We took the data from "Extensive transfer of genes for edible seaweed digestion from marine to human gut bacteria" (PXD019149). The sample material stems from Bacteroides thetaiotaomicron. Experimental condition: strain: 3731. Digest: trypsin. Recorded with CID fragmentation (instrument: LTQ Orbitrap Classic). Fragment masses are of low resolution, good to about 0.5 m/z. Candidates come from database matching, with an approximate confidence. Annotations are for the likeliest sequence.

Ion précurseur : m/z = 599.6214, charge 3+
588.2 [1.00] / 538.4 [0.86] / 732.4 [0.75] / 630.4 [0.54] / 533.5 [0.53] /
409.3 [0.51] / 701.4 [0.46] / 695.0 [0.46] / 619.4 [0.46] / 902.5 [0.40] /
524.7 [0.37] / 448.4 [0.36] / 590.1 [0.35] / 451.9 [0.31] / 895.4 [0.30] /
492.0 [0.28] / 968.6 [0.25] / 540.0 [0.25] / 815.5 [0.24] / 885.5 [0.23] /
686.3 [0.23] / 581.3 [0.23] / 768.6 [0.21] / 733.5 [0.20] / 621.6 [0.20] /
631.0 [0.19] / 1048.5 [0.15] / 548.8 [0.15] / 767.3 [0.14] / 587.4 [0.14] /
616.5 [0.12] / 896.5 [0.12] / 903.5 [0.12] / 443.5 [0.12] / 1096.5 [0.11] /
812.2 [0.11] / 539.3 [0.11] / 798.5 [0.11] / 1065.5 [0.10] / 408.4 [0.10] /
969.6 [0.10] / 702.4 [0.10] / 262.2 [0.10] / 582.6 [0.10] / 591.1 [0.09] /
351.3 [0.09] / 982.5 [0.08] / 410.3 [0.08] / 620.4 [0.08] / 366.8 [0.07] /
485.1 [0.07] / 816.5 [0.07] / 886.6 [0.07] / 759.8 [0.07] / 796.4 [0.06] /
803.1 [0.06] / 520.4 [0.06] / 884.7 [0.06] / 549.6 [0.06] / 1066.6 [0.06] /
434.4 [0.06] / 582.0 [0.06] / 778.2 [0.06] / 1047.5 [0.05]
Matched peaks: 262.2 y(2); 409.3 y(3); 538.4 y(4); 701.4 y(5); 351.3 y(5)²⁺; 815.5 y(6); 408.4 y(6)²⁺; 902.5 y(7); 451.9 y(7)²⁺; 1065.5 y(8); 533.5 y(8)²⁺; 590.1 y(9)²⁺; 619.4 b(5); 732.4 b(6); 366.8 b(6)²⁺; 895.4 b(7); 448.4 b(7)²⁺; 982.5 b(8); 492.0 b(8)²⁺; 1096.5 b(9); 548.8 b(9)²⁺; 630.4 b(10)²⁺; 695.0 b(11)²⁺; 768.6 b(12)²⁺; 812.2 b(13)²⁺; 885.5 y(7)-NH3; 1047.5 y(8)-H2O; 1048.5 y(8)-NH3; 540.0 b(9)-H2O²⁺; 803.1 b(13)-H2O²⁺; 410.3 y(3) 13C; 539.3 y(4) 13C; 620.4 b(5) 13C; 702.4 y(5) 13C; 733.5 b(6) 13C; 816.5 y(6) 13C; 886.6 y(7)-NH3 13C; 896.5 b(7) 13C; 903.5 y(7) 13C; 1066.6 y(8) 13C
Sequence: KEFDVLYSNYEFSR, probability 99%
Mods: none | Elemental formula: C83H117N19O26 | Calculated monoisotopic mass: 1795.8417 Da | Intensity explained: 71% | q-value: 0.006 | Measured neutral mass: 1795.842 Da | Termini: one end was not made by the enzyme | Residues the ladder does not order: K1-V5